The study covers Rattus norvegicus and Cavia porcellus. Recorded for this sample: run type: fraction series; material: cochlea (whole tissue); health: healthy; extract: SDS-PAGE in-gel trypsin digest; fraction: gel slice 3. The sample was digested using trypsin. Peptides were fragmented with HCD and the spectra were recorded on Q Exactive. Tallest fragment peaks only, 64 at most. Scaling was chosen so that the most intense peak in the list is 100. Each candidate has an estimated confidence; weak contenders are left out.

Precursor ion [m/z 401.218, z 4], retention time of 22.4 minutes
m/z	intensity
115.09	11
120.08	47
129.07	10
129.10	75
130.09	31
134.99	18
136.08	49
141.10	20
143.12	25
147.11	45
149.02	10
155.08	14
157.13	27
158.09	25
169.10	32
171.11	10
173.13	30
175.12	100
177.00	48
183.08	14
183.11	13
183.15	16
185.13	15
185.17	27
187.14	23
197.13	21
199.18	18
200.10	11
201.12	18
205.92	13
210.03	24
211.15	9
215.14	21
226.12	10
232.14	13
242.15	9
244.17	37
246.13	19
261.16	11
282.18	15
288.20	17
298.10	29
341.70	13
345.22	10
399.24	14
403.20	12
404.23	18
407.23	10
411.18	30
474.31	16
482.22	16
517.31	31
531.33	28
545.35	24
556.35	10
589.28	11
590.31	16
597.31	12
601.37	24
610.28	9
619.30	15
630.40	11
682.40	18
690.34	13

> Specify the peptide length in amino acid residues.
A total of 14 residues.

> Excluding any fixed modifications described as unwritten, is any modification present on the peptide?
Yes, carbamidomethylation on C1.

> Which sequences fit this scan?
C(cam)HLAQVPNHAVVTR
Match confidence: 99%

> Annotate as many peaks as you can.
158.09 is y1-NH3; 175.12 is y1; 298.10 is b2; 341.70 is y6(2+); 411.18 is b3; 482.22 is b4; 545.35 is y5; 610.28 is b5; 682.40 is y6

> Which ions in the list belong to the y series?
y1, y5 and y6.